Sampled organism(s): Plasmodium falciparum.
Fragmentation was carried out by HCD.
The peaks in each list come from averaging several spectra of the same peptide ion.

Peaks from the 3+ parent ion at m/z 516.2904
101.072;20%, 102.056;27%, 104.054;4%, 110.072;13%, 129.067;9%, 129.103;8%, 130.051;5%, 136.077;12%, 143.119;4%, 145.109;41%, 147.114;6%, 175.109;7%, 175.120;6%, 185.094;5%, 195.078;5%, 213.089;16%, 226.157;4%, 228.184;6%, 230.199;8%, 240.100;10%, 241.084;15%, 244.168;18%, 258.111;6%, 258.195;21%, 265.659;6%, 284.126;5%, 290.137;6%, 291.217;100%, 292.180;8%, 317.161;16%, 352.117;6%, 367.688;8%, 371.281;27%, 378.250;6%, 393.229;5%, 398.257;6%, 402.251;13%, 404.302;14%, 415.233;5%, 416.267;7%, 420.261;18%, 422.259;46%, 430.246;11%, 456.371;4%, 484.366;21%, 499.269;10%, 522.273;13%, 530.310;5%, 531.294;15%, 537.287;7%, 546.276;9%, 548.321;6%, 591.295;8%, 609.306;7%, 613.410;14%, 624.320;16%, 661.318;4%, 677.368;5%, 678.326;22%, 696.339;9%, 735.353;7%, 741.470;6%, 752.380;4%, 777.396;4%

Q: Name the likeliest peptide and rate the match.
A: [iTRAQ4plex]-IILEQEEQEK[iTRAQ4plex] (confident, 99%)

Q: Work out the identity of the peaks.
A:
101.072: immonium Q
102.056: immonium E
145.109: whole tag
230.199: a1
258.195: b1
265.659: y3-H2O^2
291.217: y1
371.281: b2
402.251: y2-H2O
420.261: y2
456.371: a3
484.366: b3
530.310: y3-H2O
531.294: y3-NH3
548.321: y3
613.410: b4
677.368: y4
741.470: b5

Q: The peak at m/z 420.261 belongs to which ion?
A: That peak, m/z 420.261, is y2: the last 2 residues (EK), charge 1+.

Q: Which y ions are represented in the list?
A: y1, y2, y3 and y4.

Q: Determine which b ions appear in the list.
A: b1, b2, b3, b4 and b5.